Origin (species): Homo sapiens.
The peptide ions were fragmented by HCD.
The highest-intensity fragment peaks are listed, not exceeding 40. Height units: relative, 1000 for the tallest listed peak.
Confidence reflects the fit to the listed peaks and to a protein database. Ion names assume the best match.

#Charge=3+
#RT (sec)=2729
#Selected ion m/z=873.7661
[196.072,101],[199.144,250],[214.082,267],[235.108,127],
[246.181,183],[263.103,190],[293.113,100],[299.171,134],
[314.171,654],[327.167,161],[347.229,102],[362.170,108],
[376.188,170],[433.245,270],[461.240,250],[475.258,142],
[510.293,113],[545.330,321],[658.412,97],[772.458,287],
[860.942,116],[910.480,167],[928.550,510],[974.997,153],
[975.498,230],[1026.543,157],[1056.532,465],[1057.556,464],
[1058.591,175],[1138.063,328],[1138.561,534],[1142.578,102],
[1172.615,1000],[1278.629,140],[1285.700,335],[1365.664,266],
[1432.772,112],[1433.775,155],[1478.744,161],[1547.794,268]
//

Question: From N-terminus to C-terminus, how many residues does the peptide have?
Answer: The peptide has 23 residues.

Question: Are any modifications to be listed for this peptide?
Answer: Negative.

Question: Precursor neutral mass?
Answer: That works out to 2618.276 Da: (m/z − 1.00728) × 3.

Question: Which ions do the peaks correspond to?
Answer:
246.18	y2
347.23	y3
510.29	y4
1026.54	y9
1278.63	y11
1365.66	y12
860.94	y15^2
910.48	y16^2
975.00	y17^2
1056.53	y18^2
1138.06	y19^2
214.08	b3-H2O
327.17	b4-H2O
975.50	y17^2+i
1138.56	y19^2+i

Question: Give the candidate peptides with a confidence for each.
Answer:
1. GSSLYYEVEILSHDSTSQLYTVK (confidence 99%)
Likely also present: VVDFIDEGVNIGLEVK (2+, m/z 873.47): b2 199.14, b3 314.17, b4 461.24, y5 545.33, y6 658.41, y7 772.46, y9 928.55, y11 1172.62, y12 1285.70, y13 1432.77, y14 1547.79